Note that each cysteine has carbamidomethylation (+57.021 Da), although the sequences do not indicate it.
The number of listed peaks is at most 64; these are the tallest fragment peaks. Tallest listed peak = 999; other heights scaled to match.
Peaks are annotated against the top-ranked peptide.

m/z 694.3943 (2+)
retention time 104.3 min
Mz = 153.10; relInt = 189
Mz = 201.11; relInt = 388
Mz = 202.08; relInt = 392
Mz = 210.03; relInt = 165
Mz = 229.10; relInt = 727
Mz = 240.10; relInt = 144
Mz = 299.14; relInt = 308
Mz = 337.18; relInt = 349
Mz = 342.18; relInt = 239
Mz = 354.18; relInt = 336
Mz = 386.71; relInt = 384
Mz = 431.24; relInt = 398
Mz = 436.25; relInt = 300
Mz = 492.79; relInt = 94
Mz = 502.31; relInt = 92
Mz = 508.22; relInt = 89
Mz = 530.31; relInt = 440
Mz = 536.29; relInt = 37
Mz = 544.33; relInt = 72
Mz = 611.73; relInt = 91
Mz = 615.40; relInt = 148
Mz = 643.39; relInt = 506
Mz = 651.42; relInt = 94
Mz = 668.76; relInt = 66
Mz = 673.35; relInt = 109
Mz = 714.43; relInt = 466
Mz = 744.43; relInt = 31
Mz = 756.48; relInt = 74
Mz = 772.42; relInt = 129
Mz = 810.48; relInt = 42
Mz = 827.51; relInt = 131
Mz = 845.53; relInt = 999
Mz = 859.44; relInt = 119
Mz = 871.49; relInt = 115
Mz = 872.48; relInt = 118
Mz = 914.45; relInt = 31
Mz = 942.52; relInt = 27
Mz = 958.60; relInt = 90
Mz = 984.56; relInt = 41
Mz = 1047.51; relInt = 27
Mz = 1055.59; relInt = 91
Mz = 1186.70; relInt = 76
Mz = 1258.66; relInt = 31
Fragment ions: 202.08 = b2, 299.14 = b3, 342.18 = int PML, 431.24 = int PPHV, 530.31 = int PPHVV, 536.29 = int PMLPP, 643.39 = int PPHVVL, 651.42 = y6, 673.35 = int PMLPPH, 845.53 = y8, 1186.70 = y11
Peptide: SNPMLPPHVVLAI, probability 45%
Observed mass: 1386.774 Da

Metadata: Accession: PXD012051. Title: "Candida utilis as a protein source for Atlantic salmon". organism=Salmo salar. Sample details: material: blood plasma. Proteins were proteolysed with trypsin. Instrument: Q Exactive.